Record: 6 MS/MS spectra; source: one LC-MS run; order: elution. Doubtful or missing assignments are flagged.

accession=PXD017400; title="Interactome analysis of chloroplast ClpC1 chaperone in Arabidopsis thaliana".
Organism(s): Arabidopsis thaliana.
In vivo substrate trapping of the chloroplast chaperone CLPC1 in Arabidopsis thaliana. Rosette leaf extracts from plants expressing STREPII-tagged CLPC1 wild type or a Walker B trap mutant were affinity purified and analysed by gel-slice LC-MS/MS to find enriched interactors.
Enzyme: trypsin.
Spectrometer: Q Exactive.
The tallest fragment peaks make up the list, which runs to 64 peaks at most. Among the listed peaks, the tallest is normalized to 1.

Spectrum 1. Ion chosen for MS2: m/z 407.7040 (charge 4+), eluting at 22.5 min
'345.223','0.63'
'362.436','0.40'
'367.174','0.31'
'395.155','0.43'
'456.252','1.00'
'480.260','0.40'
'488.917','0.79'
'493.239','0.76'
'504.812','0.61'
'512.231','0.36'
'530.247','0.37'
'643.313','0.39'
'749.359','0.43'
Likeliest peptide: YHASAIHVPGPEVAR, carrying an aluminium ion in place of three protons (+23.958 Da) at an undetermined site
Match confidence: 0.35
What each peak is:
| m/z | ion |
|---|---|
| 345.223 | y(3) |
| 488.917 | y(14) 3+ |
| 493.239 | y(9) 2+ |
| 512.231 | b(5)-H2O |
| 643.313 | b(6) |
| 749.359 | y(7) |

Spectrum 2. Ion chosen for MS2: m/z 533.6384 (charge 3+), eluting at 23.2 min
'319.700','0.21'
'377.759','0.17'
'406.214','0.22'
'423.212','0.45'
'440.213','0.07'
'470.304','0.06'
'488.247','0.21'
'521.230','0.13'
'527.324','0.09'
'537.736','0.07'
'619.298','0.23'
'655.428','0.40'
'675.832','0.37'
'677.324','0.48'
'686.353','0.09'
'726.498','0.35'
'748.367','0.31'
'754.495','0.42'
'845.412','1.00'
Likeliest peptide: RISLK[+57.0215]VPAGVDSGSR
Match confidence: 0.25
Competing matches: [+57.0215]-RISLKVPAGVDSGSR 0.15
Localization is not certain.
What each peak is for the leading candidate:
| m/z | ion |
|---|---|
| 319.700 | b(5)-NH3 2+ |
| 423.212 | y(9) 2+ |
| 440.213 | internal-PAGVD |
| 470.304 | b(4) |
| 521.230 | y(5) |
| 655.428 | b(5) |
| 677.324 | y(7) |
| 726.498 | a(6) |
| 748.367 | y(8) |
| 754.495 | b(6) |
| 845.412 | y(9) |

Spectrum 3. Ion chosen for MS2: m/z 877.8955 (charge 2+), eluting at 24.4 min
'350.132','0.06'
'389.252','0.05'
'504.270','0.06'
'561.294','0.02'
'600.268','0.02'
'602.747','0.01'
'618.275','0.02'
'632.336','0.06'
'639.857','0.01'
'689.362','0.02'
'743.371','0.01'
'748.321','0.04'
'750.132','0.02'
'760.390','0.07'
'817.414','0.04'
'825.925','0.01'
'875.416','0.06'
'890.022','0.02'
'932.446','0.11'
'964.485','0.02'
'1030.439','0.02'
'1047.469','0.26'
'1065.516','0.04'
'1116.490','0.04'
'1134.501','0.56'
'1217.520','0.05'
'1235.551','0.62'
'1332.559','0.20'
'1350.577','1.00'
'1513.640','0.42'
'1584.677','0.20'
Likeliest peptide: GLAYDTSDD[+57.0215]QQDITR
Match confidence: 0.40
Competing matches: GLAYDTSD[+57.0215]DQQDITR 0.25; GLAYDTSDDQQD[+57.0215]ITR 0.05
Localization is not certain.
What each peak is for the leading candidate:
| m/z | ion |
|---|---|
| 350.132 | internal-AYD |
| 389.252 | y(3) |
| 618.275 | y(10) 2+ |
| 632.336 | y(5) |
| 743.371 | y(6)-NH3 |
| 748.321 | y(12)-H2O 2+ |
| 760.390 | y(6) |
| 932.446 | y(7) |
| 1030.439 | y(8)-NH3 |
| 1047.469 | y(8) |
| 1116.490 | y(9)-H2O |
| 1134.501 | y(9) |
| 1235.551 | y(10) |
| 1332.559 | y(11)-H2O |
| 1350.577 | y(11) |
| 1513.640 | y(12) |
| 1584.677 | y(13) |

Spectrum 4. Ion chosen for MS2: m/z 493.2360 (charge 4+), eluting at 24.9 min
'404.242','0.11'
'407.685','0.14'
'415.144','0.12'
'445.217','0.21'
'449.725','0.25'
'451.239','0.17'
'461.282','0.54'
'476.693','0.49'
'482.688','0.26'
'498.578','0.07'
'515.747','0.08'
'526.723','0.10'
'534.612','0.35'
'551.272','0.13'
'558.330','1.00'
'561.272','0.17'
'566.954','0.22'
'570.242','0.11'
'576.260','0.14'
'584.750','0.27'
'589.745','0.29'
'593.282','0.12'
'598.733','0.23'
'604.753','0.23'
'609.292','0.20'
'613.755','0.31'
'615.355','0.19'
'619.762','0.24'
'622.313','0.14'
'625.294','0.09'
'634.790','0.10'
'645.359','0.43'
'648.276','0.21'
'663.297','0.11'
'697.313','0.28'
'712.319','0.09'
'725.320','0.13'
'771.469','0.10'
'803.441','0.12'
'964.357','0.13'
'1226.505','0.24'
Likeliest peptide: SGPDSDGRVSPFVSPGVASK, carrying an aluminium ion in place of three protons (+23.958 Da) at an undetermined site
Match confidence: 0.40
What each peak is:
| m/z | ion |
|---|---|
| 482.688 | b(10)-H2O 2+ |
| 558.330 | y(6) |
| 604.753 | b(12)-H2O 2+ |
| 609.292 | y(18) 3+ |
| 613.755 | b(12) 2+ |
| 645.359 | y(7) |
| 663.297 | b(13) 2+ |
| 964.357 | b(10)-H2O |
| 1226.505 | b(12) |

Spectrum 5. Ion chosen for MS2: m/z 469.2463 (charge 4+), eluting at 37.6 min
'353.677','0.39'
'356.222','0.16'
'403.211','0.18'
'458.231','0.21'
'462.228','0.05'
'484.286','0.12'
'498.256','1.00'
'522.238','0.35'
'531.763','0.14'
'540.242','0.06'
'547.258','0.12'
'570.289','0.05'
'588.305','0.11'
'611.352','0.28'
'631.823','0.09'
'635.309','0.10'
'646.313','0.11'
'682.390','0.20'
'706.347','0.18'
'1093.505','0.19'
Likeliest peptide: LELQQSLEQVALPEPR with an aluminium ion in place of three protons (+23.958 Da); the site is not settled
Match confidence: 0.40
What each peak is:
| m/z | ion |
|---|---|
| 353.677 | y(6) 2+ |
| 356.222 | b(3) |
| 403.211 | y(7) 2+ |
| 458.231 | y(8)-H2O 2+ |
| 531.763 | y(9) 2+ |
| 588.305 | y(10) 2+ |
| 631.823 | y(11) 2+ |
| 635.309 | y(5) |
| 706.347 | y(6) |

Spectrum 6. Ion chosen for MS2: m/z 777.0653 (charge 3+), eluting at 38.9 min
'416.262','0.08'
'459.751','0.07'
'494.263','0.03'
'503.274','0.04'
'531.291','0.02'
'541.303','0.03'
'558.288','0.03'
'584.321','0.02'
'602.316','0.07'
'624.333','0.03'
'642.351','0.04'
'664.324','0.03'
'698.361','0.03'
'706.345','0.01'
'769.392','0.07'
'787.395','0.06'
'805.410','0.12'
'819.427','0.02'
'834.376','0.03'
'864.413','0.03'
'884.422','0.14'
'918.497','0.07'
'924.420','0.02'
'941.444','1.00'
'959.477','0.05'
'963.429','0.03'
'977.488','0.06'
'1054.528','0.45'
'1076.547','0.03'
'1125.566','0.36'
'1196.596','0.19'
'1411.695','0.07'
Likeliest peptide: VQLAETYLSQAALGDANAD[-18.0106]AIGR
Match confidence: 0.50
Competing matches: VQLAETYLSQAALGD[-18.0106]ANADAIGR 0.10
Localization is not certain.
What each peak is for the leading candidate:
| m/z | ion |
|---|---|
| 416.262 | y(4) |
| 541.303 | b(5) |
| 584.321 | y(6) |
| 624.333 | b(6)-H2O |
| 642.351 | b(6) |
| 698.361 | y(7) |
| 706.345 | y(15) 2+ |
| 769.392 | y(8) |
| 787.395 | b(7)-H2O |
| 805.410 | b(7) |
| 884.422 | y(9) |
| 918.497 | b(8) |
| 924.420 | y(10)-NH3 |
| 941.444 | y(10) |
| 959.477 | y(19) 2+ |
| 1054.528 | y(11) |
| 1125.566 | y(12) |
| 1196.596 | y(13) |
| 1411.695 | y(15) |